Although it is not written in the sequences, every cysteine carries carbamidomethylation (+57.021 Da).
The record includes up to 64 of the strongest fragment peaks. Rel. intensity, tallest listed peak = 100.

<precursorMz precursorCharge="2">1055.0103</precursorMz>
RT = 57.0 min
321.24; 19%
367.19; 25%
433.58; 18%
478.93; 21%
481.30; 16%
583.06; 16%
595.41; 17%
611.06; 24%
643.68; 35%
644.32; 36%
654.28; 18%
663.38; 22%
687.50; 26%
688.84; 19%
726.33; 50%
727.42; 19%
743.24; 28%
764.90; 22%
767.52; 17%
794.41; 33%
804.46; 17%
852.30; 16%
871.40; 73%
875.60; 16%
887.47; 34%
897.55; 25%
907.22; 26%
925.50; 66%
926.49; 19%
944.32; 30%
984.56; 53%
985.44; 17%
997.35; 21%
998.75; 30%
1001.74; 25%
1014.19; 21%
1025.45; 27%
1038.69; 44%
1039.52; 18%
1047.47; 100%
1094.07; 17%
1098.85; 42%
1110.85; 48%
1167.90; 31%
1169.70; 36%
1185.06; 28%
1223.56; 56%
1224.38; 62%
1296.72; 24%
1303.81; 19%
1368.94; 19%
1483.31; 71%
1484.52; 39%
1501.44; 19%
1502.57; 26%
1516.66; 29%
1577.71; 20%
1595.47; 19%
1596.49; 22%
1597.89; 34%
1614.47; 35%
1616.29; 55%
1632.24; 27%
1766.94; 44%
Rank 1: [Gln->pyro-Glu]-QDTGIIDAEALIQYVDSM[Oxidation]K [highly likely, 90%]
Mods: cyclisation to pyroglutamate on the N-terminus and oxidation on M18; Elemental formula: C91H145N21O34S; Error: +3.6 ppm; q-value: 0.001; Protein match: Trifunctional nucleotide phosphoesterase protein YfkN (yfkN, A0A136WB94); Location: 510-528; Species: Anaerotignum neopropionicum; Neutral mass: 2108.006 Da; Order not shown by the fragments: Q1-I6, A8-A10, Q13-Y14, V15-K19
Peak annotations: 367.19 is b4-H2O; 481.30 is b5-NH3; 595.41 is y5; 611.06 is b6; 726.33 is b7; 727.42 is b7 M+1; 997.35 is b10; 1223.56 is b12

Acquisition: The study's record names Acetobacterium wieringae and Anaerotignum neopropionicum DSM 3847. Sample details: strain: Acetobacterium wieringae strain JM + Anaerotignum neopropionicum DSM 3847; material: cell pellet; treatment: carbon monoxide with 20 mM acetate; medium: basal medium with 1 mM formate, 0.1 g/L yeast extract, 20 mM acetate, CO/N2/CO2 (50:30:20) headspace; time: day 15; extract: SDS lysate, in-gel trypsin digest; fraction: gel slice 2. Peptides were produced with trypsin as the protease. How were the spectra acquired? On LTQ Orbitrap, using CID. Fragment tolerance: 0.5 m/z.